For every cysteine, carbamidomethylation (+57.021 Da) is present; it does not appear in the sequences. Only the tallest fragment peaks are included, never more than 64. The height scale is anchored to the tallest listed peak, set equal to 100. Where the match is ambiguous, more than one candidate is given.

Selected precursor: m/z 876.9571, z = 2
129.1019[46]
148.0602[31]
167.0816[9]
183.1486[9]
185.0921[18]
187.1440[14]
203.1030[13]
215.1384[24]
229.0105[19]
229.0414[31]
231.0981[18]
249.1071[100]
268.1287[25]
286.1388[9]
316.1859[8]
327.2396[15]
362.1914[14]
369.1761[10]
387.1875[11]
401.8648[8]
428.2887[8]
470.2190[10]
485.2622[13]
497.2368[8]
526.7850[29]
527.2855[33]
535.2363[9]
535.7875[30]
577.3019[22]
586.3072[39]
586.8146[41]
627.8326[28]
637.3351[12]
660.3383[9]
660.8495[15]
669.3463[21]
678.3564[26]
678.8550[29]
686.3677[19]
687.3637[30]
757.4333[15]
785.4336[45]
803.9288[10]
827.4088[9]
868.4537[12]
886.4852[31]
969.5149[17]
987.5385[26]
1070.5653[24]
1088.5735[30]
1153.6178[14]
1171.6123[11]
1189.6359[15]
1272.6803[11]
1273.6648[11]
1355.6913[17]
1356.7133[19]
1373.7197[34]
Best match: KVVTEEVTTTTTTITE
Certainty: 99%
Modified residues: none
Formula: C74H129N17O31
Cleavages seen: 11 of 15
Source protein: Ankyrin-2 (ANK2, Q01484)
Residues: 814-829
Organism: Homo sapiens
Observed mass: 1751.900 Da
Stretches of unproven order: K1-V3
Labelled peaks: y2 = 249.1071, b7 = 785.4336, b11-NH3^2 = 586.8146, b11-H2O^2 = 586.3072, b13-H2O = 1373.7197, b8 = 886.4852, y1 = 148.0602, b13-H2O^2 = 687.3637, b10 = 1088.5735, b10-H2O^2 = 535.7875, b9 = 987.5385, b10-H2O = 1070.5653, int. TI = 215.1384, b6-NH3 = 669.3463, b6 = 686.3677, y2-H2O = 231.0981, int. TT-H2O = 185.0921, b9-H2O = 969.5149, b11 = 1189.6359, b3 = 327.2396, y3 = 362.1914, int. TI-CO = 187.1440, int. TT = 203.1030, b9-H2O^2 = 485.2622, prec-NH3^2 = 868.4537, b12-NH3^2 = 637.3351, b11-H2O = 1171.6123, b12-H2O = 1272.6803, b12-NH3 = 1273.6648, int. TTI = 316.1859, b4 = 428.2887

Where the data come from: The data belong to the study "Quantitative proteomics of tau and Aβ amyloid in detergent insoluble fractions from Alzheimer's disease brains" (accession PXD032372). The sample originates from Homo sapiens. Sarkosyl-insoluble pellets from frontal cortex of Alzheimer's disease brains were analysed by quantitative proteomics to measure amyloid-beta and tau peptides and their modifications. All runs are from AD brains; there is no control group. Sample details: material: frontal cortex; clinical group: Alzheimer's disease. The peptides result from digestion with Lys-N. Mass spectrometer Orbitrap Eclipse, fragmentation HCD.